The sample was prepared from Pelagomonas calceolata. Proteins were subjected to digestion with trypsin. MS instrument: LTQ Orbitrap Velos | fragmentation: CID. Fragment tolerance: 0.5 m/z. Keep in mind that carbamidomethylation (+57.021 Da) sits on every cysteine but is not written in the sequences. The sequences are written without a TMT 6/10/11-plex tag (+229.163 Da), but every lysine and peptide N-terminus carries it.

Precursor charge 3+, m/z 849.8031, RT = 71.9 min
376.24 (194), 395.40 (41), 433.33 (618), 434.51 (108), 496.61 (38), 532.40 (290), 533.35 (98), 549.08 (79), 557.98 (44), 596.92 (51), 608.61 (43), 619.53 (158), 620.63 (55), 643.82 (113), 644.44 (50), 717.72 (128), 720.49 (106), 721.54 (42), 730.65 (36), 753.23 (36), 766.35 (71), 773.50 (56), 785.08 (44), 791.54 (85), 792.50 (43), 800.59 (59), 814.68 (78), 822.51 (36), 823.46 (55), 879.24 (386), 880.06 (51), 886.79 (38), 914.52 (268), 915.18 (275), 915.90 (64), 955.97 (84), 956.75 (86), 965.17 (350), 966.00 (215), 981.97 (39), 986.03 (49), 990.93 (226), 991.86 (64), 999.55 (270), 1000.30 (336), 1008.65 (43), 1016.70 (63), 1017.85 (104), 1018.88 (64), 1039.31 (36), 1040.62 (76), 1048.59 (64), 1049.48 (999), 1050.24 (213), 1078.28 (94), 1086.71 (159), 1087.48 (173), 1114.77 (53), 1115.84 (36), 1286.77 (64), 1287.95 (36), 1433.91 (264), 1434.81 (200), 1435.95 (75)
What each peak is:
- y1+, 376.24
- y2+, 433.33
- y3+, 532.40
- y4+, 619.53
- y5+, 720.49
- y6+, 791.54
- y8+, 1017.85
- y9+, 1114.77
- y9++, 557.98
- b10+, 1286.77
- b10++, 643.82
- b11+, 1433.91
- b11++, 717.72
- b13++, 822.51
- b14++, 879.24
- b15++, 914.52
- b16++, 965.17
- b17++, 1008.65
- y6-H2O+, 773.50
- b18-H2O++, 1049.48
- b17-H2O++ or y8-H2O+, 999.55
- b8+ or b19++, 1086.71
- y2+ M+1, 434.51
- y3+ M+1, 533.35
- y4+ M+1, 620.63
- y5+ M+1, 721.54
- y6+ M+1, 792.50
- y8+ M+1, 1018.88
- y9+ M+1, 1115.84
- b10+ M+1, 1287.95
- b11+ M+1, 1434.81
Top candidate: ALLEEGDEEAFPLLATSVGK (almost certain)
Modifications: only the fixed ones; Calculated mass: 2546.3885 Da; Matched intensity: 65%; Protein: Protein kinase domain-containing protein (PCAL00307_LOCUS15591, A0A7S4EAJ2); Position in protein: 209-228; Protein's organism: Pelagomonas calceolata; Stretches of unproven order: A1-A10